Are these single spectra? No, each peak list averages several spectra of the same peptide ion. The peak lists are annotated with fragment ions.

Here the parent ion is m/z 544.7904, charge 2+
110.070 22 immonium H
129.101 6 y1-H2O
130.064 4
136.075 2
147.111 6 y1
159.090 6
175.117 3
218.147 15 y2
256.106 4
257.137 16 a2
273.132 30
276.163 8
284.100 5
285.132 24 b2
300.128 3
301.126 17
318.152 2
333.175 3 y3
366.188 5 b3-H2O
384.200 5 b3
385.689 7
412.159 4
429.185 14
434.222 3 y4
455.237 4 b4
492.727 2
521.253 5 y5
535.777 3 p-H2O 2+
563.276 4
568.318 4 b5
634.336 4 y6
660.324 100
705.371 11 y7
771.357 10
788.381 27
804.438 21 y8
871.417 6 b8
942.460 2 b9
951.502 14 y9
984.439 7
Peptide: HFVALSTN(+0.98)AK 0.99
PTMs: deamidation on N8
Explained intensity: 41%
Backbone bonds with an ion: 9 of 9
Stretches of unproven order: none

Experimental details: The sample comes from Escherichia coli. Fragmentation technique: HCD.